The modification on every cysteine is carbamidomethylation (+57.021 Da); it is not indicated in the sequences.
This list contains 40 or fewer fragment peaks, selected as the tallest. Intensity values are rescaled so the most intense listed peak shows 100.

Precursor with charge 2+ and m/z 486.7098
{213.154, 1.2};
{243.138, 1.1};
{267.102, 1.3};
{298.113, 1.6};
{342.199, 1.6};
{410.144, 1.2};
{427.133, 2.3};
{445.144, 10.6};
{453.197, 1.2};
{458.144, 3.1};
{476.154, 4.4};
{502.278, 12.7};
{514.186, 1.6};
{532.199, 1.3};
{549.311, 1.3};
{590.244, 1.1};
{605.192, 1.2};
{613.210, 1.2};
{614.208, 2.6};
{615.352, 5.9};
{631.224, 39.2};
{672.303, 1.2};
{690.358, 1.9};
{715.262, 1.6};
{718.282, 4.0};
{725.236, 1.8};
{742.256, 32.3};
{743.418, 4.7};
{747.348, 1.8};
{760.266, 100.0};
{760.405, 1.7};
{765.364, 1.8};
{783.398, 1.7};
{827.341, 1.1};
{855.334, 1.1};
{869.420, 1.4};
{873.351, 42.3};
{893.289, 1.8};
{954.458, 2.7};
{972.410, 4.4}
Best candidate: VLEWCEH
Estimated probability: 99%
Mods: only the fixed ones; Formula: C43H61N11O13S; Monoisotopic mass: 971.4171 Da; Cleavages seen: 4 of 6; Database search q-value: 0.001; Source protein: E3 ubiquitin ligase complex SCF subunit (PDIGIT_LOCUS6329, A0A9W4XQ39); Position in protein: 59-65; Precursor neutral mass: 971.405 Da; Cleavage: one end was not made by the enzyme; Order not shown by the fragments: C5-H7
Assigned peaks:
| m/z | ion |
|---|---|
| 342.199 | b3 |
| 427.133 | y3-H2O |
| 445.144 | y3 |
| 458.144 | internal EWC-H2O |
| 476.154 | internal EWC |
| 613.210 | y4-H2O |
| 631.224 | y4 |
| 742.256 | y5-H2O |
| 760.266 | y5 |
| 855.334 | y6-H2O |
| 873.351 | y6 |
| 972.410 | precursor |

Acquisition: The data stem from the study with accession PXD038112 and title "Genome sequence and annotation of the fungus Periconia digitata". The biological material was derived from Periconia digitata. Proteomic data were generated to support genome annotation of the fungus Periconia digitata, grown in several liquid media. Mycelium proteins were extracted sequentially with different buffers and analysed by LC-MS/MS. Recorded for this sample: strain: Y3 (CNCM I-4278); material: mycelium. Protein digestion was performed with trypsin. The instrument in this experiment was timsTOF Pro.